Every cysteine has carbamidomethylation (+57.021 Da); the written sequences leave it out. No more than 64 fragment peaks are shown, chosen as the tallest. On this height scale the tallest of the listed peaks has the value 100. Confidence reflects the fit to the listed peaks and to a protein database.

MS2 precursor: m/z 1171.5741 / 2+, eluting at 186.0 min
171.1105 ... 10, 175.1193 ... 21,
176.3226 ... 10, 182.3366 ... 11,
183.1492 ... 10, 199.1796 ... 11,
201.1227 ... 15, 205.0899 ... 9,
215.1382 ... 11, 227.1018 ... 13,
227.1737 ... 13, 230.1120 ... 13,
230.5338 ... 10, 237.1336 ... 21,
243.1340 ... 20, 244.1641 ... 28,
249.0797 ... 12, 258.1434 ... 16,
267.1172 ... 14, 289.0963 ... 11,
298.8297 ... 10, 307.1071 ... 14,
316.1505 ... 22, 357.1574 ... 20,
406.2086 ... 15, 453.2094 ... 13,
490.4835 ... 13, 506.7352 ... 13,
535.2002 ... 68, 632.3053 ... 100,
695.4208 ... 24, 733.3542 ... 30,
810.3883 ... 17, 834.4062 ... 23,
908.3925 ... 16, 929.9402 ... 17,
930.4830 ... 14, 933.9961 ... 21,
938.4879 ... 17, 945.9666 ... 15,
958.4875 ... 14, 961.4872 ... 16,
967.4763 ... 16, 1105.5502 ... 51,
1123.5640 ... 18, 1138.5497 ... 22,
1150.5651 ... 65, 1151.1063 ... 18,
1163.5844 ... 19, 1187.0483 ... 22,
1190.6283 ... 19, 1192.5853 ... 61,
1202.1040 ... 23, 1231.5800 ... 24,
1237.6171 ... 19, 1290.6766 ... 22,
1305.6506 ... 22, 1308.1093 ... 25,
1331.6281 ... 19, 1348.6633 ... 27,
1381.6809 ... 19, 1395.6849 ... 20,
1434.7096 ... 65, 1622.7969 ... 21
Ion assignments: {"y2-NH3": 258.1434, "y3": 406.2086, "y5": 632.3053, "y6": 733.3542, "y7": 834.4062, "y17 2+": 938.4879, "y10": 1105.5502, "y11": 1192.5853, "y13": 1434.7096}
Sequence: (carb)-YMEAELKELSSALTTPEMQK
Match probability: 0.90
Elemental formula: C100H164N24O36S2 | Intensity explained: 27% | Cleavages seen: 8 of 19 | Source protein: Homologous-pairing protein 2 homolog (PSMC3IP, Q9P2W1) | Protein positions: 109-128 | Order not shown by the fragments: Y1-E3, A4-K7, E8-L9, S11-L13, P16-E17, M18-K20

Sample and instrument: Sample organism: Homo sapiens. Sample details: strain: LoVo. The digestion used trypsin. Fragmentation by HCD.